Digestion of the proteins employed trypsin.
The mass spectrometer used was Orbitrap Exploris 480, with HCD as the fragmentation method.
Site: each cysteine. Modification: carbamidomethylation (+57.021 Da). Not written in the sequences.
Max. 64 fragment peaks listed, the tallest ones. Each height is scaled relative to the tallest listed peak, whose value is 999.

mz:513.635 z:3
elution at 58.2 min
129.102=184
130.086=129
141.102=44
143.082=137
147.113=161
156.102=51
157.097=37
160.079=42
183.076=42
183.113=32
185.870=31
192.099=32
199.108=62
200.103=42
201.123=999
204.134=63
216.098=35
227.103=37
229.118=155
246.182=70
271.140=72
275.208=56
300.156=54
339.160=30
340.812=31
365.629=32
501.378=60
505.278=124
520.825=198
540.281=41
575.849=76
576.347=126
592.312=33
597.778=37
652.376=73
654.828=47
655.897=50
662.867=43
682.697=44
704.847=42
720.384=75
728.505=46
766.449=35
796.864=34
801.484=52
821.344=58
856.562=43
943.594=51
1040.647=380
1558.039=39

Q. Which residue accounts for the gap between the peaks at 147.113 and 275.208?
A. The peaks are 128.095 apart, matching lysine (K) with residue mass 128.095.

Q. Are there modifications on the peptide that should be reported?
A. None.

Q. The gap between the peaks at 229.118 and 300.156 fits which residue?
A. Between the peaks lies a gap of 71.038, matching alanine (A), for which the residue mass is 71.037.

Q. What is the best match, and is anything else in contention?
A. DIAAQPSQNILLKK
Match confidence: very high

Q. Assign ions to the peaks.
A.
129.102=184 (y1-H2O)
130.086=129 (y1-NH3)
141.102=44 (none)
143.082=137 (int(AA))
147.113=161 (y1)
156.102=51 (none)
157.097=37 (none)
160.079=42 (none)
183.076=42 (none)
183.113=32 (none)
185.870=31 (none)
192.099=32 (none)
199.108=62 (none)
200.103=42 (int(AQ))
201.123=999 (a2)
204.134=63 (none)
216.098=35 (int(SQ))
227.103=37 (none)
229.118=155 (b2)
246.182=70 (none)
271.140=72 (int(AAQ))
275.208=56 (y2)
300.156=54 (b3)
339.160=30 (none)
340.812=31 (none)
365.629=32 (none)
501.378=60 (y4)
505.278=124 (none)
520.825=198 (y9++)
540.281=41 (int(PSQNI))
575.849=76 (y10-H2O++)
576.347=126 (y10-NH3++)
592.312=33 (none)
597.778=37 (none)
652.376=73 (none)
654.828=47 (none)
655.897=50 (y12++)
662.867=43 (none)
682.697=44 (none)
704.847=42 (none)
720.384=75 (none)
728.505=46 (y6)
766.449=35 (none)
796.864=34 (none)
801.484=52 (none)
821.344=58 (none)
856.562=43 (y7)
943.594=51 (y8)
1040.647=380 (y9)
1558.039=39 (none)